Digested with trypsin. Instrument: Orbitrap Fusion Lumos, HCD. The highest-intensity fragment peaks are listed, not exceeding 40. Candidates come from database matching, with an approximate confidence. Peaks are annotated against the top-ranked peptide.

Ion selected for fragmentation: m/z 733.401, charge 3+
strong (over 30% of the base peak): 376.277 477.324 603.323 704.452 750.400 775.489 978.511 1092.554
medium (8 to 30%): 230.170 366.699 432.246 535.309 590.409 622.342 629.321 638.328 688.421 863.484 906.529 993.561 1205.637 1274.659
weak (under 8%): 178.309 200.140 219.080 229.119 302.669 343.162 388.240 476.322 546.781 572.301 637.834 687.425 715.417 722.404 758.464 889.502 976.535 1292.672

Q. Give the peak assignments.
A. 376.277 is y1 | 477.324 is y2 | 590.409 is y3 | 704.452 is y4 | 775.489 is y5 | 906.529 is y6 | 993.561 is y7 | 388.240 is b2 | 535.309 is b3 | 622.342 is b4 | 750.400 is b5 | 863.484 is b6 | 978.511 is b7 | 1092.554 is b8 | 1205.637 is b9 | 1292.672 is b10 | 687.425 is y4-NH3 | 758.464 is y5-NH3 | 889.502 is y6-NH3 | 976.535 is y7-NH3 | 1274.659 is b10-H2O | 722.404 is a5 | 219.080 is internal SM | 229.119 is internal LD | 343.162 is internal LDN | 230.170 is intact tag

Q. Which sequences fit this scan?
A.
  (tmt)-GTFSQLDNLSMANITK(tmt)	confident